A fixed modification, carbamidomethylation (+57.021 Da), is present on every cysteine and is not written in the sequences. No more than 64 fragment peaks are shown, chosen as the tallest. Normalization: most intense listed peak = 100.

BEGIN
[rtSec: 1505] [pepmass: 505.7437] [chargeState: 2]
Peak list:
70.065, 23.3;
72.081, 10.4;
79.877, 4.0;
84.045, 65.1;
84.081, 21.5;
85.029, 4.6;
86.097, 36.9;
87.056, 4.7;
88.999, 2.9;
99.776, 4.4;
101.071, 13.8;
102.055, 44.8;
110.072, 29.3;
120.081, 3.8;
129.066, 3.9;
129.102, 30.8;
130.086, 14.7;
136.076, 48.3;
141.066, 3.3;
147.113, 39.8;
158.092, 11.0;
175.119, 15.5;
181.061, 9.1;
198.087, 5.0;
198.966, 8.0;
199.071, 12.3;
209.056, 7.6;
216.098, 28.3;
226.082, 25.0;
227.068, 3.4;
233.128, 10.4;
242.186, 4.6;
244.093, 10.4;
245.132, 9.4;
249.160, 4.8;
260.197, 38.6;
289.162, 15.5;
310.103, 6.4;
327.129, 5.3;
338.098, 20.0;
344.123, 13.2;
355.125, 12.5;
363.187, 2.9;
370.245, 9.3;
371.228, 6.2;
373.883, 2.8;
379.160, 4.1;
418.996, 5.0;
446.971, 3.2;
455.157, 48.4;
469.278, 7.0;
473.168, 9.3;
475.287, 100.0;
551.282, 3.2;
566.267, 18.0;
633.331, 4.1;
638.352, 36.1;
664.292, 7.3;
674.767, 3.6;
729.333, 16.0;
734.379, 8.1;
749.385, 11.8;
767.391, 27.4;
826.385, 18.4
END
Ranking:
1) ENEYSQLK: firm, 99%
Chemical formula: C43H67N11O17
Precursor mass error: +1.2 ppm
Matched intensity: 61%
Cleavages seen: 5 of 7
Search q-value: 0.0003
Measured neutral mass: 1009.473 Da
Residues whose order the peaks leave open: E1-N2, S5-Q6
Peak assignments:
mz,ion
84.045,Imm-E-18
84.081,Imm-K-17
86.097,Imm-L/I
87.056,Imm-N
101.071,Imm-Q
102.055,a1
129.102,y1-18
130.086,y1-17
136.076,Imm-Y
147.113,y1
216.098,a2
226.082,b2-18
227.068,b2-17
242.186,y2-18
244.093,b2
260.197,y2
355.125,b3-18
370.245,y3-18
371.228,y3-17
379.160,internal YSQ
475.287,y4
638.352,y5
749.385,y6-18
767.391,y6

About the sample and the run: The sample material stems from Schistosoma mansoni. The sample: material: esophageal fragment; time: adult, 45 days after mouse infection. The peptides come from proteins digested with trypsin.